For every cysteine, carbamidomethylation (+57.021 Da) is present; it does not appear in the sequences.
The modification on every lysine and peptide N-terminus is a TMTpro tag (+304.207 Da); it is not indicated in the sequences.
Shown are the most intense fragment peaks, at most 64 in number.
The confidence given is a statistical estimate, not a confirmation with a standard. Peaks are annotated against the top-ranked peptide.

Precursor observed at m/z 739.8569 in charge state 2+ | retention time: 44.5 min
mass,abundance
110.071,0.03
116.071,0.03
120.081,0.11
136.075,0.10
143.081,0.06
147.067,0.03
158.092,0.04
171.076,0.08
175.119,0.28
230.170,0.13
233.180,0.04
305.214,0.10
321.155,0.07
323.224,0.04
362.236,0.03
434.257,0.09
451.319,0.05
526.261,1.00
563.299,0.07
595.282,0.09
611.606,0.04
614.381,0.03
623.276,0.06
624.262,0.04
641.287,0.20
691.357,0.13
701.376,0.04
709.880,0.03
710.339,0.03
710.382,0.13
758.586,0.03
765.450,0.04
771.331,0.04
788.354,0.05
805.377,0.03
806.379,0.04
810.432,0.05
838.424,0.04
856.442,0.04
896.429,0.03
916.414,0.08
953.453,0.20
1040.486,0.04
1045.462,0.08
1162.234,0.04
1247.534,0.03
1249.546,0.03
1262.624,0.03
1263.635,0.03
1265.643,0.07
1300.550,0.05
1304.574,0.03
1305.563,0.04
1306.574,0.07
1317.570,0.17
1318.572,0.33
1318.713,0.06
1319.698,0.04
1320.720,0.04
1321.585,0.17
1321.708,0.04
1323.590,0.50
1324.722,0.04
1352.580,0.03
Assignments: y(1) +R at 175.119 | y(4) +STY at 526.261 | y(5) +N(+0.98) at 641.287 | y(6) +F at 788.354 | y(7) +Q at 916.414 | y(8) +E at 1045.462 | b(1) +E at 434.257 | b(2) +E at 563.299 | b(3) +Q at 691.357 | b(4) +F at 838.424 | b(5) +N(+0.98) at 953.453 | b(6) +S at 1040.486 | y(1)-NH3 at 158.092 | y(2)-NH3 at 321.155 | y(5)-H2O at 623.276 | y(5)-NH3 at 624.262 | y(6)-NH3 at 771.331 | a(4) at 810.432 | imm(F) at 120.081 | imm(Y) at 136.075 | cleaved tag at 305.214
Candidates: {"EEQFN(+0.98)STYR": "very strong, 99%"}
Chemical formula: C58[13C]7H96N14[15N]2O23; Monoisotopic mass: 1477.7010 Da; Precursor mass error: -1.2 ppm; Matched intensity: 49%; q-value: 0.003; Taxon: Homo sapiens; Order not shown by the fragments: T7-Y8

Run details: Sample species: Homo sapiens. Enzyme: trypsin. Measured on Orbitrap Exploris 480 (HCD).